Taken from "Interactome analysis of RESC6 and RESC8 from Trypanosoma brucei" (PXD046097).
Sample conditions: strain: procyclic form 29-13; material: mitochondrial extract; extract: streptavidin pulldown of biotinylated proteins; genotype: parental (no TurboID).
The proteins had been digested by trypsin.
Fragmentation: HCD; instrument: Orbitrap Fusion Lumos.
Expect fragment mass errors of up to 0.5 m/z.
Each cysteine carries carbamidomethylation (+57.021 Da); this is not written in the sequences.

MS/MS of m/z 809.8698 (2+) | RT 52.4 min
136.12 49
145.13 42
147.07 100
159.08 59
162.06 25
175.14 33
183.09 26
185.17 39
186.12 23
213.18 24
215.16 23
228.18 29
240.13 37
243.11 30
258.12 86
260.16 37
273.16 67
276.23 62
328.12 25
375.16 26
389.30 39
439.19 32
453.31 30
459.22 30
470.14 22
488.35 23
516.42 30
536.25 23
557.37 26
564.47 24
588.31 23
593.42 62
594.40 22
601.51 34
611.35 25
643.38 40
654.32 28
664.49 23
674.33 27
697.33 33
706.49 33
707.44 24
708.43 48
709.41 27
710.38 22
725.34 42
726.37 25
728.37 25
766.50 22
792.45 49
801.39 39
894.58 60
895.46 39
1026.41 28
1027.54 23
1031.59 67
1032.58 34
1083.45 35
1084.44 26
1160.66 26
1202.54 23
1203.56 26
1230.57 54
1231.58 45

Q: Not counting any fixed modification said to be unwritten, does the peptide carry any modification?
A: Modifications to report: none.

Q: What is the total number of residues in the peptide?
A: Number of residues: 13.

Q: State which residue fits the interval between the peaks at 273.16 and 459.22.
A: The spacing comes out at 186.06. That corresponds to tryptophan (W), residue mass 186.08.

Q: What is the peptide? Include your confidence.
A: SGQWEHWDGFLEK 0.99

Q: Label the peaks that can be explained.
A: [(145.13, "b(2)"), (147.07, "y(1)"), (159.08, "immonium W"), (273.16, "b(3)"), (276.23, "y(2)"), (389.30, "y(3)"), (459.22, "b(4)"), (516.42, "y(8)++"), (536.25, "y(4)"), (588.31, "b(5)"), (593.42, "y(5)"), (594.40, "y(5) isotope"), (708.43, "y(6)"), (709.41, "y(6) isotope"), (725.34, "b(6)"), (726.37, "b(6) isotope"), (766.50, "y(12)++"), (894.58, "y(7)"), (895.46, "y(7) isotope"), (1026.41, "b(8)"), (1031.59, "y(8)"), (1032.58, "y(8) isotope"), (1083.45, "b(9)"), (1084.44, "b(9) isotope"), (1160.66, "y(9)"), (1202.54, "a(10)"), (1230.57, "b(10)"), (1231.58, "b(10) isotope")]

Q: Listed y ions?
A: y1, y2, y3, y4, y5, y6, y7, y8, y9 and y12.

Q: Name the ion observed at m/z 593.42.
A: The ion at m/z 593.42 is y(5), corresponding to the last 5 residues (GFLEK), charge 1+.